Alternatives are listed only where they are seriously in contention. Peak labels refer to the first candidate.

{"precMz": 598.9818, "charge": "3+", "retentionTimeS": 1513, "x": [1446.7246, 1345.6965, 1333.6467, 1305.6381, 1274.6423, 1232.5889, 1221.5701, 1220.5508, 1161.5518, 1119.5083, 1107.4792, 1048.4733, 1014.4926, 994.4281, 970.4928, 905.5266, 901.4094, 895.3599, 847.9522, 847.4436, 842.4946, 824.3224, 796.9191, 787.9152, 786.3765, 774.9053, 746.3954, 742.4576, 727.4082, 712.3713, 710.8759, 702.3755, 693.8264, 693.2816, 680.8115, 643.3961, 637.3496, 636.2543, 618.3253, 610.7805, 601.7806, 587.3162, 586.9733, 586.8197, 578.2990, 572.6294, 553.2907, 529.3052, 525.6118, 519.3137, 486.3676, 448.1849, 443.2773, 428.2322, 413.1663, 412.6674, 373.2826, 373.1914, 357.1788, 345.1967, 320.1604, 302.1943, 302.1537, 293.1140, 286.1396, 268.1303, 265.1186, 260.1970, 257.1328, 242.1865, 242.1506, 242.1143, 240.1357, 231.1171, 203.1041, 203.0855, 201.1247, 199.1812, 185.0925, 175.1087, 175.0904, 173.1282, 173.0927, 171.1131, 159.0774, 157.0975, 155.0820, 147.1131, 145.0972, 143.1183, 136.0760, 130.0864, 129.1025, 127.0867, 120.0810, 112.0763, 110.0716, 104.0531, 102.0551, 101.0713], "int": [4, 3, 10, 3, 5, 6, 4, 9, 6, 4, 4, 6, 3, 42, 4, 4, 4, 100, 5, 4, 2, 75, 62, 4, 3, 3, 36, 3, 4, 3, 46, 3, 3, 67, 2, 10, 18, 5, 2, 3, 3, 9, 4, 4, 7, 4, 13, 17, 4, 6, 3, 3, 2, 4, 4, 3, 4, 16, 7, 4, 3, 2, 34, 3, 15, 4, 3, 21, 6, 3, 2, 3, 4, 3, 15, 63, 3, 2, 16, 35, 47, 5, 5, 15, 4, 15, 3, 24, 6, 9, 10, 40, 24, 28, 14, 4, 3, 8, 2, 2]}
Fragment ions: y1 (147.1131); y2 (260.1970); y3 (373.2826); y4 (486.3676); y8++ (443.2773); y10++ (529.3052); y11++ (586.8197); y12++ (637.3496); y13++ (710.8759); y14++ (746.3954); y15++ (796.9191); y16++ (847.4436); b2 (203.1041); y1-H2O (129.1025); y1-NH3 (130.0864); y2-H2O (242.1865); y11-NH3++ (578.2990); y15-H2O++ (787.9152); b2-H2O (185.0925); b3-H2O (286.1396); b4-H2O (357.1788); b10-H2O (1048.4733); a2 (175.1087); int. TAF (320.1604); imm(E) (102.0551); imm(F) (120.0810); y16++ isotope (847.9522)
Ranking: {"TTTAFTDGDRGGELILK": "very high"}
Modifications: none
Elemental formula: C77H127N21O28
Calculated monoisotopic mass: 1793.9159 Da
Mass error: +4.2 ppm
Share of listed intensity explained: 36%
Bond coverage: 12 of 16
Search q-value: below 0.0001
Taxon: Methanococcus maripaludis
Neutral mass: 1793.924 Da
Order not shown by the fragments: G8-D9, R10-E13

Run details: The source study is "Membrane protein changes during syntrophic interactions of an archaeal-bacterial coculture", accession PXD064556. The study covers Nitratidesulfovibrio vulgaris str. Hildenborough and Methanococcus maripaludis S2. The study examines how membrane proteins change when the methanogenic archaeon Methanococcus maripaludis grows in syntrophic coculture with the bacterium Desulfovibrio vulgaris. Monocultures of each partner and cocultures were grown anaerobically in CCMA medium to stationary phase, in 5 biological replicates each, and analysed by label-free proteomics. Sample details: treatment: monoculture; material: whole cells; medium: CCMA medium, anaerobic, 37 °C; time: stationary phase. The peptides result from digestion with trypsin. Spectra from Orbitrap Exploris 480, fragmentation method HCD.